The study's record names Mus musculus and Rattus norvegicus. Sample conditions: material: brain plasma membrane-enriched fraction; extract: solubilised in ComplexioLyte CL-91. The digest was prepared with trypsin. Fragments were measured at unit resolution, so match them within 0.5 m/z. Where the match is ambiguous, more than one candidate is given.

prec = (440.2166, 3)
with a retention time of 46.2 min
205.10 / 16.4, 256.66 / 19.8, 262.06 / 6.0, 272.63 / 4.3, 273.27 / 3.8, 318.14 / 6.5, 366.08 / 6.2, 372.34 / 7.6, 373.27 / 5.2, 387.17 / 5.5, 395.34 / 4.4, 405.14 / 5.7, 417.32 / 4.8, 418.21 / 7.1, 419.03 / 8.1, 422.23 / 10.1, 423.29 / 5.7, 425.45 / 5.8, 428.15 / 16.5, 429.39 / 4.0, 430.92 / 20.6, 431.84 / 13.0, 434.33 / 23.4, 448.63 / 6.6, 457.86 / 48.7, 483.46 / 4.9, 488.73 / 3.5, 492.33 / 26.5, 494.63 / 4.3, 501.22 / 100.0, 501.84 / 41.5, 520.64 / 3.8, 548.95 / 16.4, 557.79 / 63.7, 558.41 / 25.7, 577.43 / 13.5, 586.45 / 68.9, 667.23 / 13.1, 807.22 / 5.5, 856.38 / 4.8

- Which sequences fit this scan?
  1) FGLSGTEDIHSR 99%

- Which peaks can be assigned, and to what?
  {"501.22": "y9^2", "586.45": "y11^2", "557.79": "y10^2", "457.86": "y8^2", "492.33": "y9-H2O^2", "256.66": "y4^2", "548.95": "y10-H2O^2", "205.10": "b2", "577.43": "y11-H2O^2", "318.14": "b3", "262.06": "y2", "405.14": "b4", "807.22": "b8", "387.17": "b4-H2O", "395.34": "b8-H2O^2", "273.27": "b6-H2O^2"}

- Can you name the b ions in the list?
  b2, b3, b4 and b8.

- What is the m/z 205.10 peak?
  The peak at m/z 205.10 belongs to b2, i.e. the first 2 residues (FG), charge 1+.

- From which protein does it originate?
  PAXX, non-homologous end joining factor (Paxx, A0A0G2QC22, Rattus norvegicus), residues 86 to 97.

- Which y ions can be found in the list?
  y2, y4, y8, y9, y10 and y11.